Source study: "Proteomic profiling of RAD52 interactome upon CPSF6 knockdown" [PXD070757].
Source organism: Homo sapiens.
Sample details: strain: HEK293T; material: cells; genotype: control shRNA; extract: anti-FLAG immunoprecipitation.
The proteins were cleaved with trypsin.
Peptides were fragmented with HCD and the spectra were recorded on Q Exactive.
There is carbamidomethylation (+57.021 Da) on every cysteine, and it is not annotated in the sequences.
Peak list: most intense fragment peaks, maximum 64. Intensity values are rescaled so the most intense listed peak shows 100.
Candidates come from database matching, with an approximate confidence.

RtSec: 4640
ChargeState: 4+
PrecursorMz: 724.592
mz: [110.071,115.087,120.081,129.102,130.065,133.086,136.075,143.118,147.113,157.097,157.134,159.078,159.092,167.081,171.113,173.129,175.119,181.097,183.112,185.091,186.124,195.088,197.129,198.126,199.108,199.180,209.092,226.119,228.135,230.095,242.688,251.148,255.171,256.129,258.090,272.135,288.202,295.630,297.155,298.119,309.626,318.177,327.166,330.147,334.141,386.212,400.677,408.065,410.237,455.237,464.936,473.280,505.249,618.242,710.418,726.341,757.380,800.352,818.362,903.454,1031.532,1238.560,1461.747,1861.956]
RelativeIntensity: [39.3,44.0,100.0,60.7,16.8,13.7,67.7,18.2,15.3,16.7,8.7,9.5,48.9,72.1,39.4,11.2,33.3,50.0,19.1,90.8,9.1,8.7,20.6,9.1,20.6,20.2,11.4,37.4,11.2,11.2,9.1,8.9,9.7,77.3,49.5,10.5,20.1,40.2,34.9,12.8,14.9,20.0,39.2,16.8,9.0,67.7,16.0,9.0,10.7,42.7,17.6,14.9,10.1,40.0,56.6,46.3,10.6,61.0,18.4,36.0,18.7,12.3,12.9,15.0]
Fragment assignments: 147.113: y1, 318.177: y3, 455.237: y4, 1031.532: y10, 726.341: y13++, 272.135: b2, 618.242: b4, 309.626: b4++, 818.362: b6, 129.102: y1-H2O, 800.352: b6-H2O, 400.677: b6-H2O++, 330.147: internal-MPT, 110.071: immonium H, 120.081: immonium F, 136.075: immonium Y, 159.092: immonium W
Plausible peptides:
1. RDCWLSLPSMPTPCYGASTFLHGNK [0.90]
Formula: C127H191N35O37S3 | Theoretical neutral mass: 2894.3302 Da | Matched intensity: 35% | Protein match: Kelch domain-containing protein 8B (KLHDC8B, Q8IXV7) | Position in protein: 152-176 | Organism: Homo sapiens | Residues the ladder does not order: R1-D2, C3-W4, L5-S6, L7-T12, P13-Y15, G16-L21, G23-N24